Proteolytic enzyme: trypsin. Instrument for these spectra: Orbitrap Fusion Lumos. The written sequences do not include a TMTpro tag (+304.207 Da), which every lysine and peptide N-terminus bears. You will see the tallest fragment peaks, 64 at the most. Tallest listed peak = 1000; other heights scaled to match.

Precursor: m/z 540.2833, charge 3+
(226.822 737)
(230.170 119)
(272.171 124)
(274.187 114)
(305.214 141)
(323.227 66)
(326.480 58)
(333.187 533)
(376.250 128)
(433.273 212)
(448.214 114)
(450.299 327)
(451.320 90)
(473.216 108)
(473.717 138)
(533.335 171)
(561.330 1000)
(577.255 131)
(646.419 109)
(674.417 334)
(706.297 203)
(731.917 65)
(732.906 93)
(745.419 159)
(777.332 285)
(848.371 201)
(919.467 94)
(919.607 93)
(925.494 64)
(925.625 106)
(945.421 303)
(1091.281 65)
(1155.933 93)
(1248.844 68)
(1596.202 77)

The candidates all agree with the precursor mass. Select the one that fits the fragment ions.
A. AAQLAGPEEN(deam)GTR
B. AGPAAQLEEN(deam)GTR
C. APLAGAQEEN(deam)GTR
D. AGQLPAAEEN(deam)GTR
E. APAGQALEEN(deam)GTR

It is D, AGQLPAAEEN(deam)GTR.

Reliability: very strong
Interpreted peaks: b(3) (561.330), y(3) (333.187), b(4) (674.417), y(9) (945.421), y(7) (777.332), b(2) (433.273), y(6) (706.297), y(8) (848.371), a(3) (533.335), tag ion (305.214), y(5) (577.255), b(1) (376.250), y(4) (448.214), a(4) (646.419), y(9) 2+ (473.216)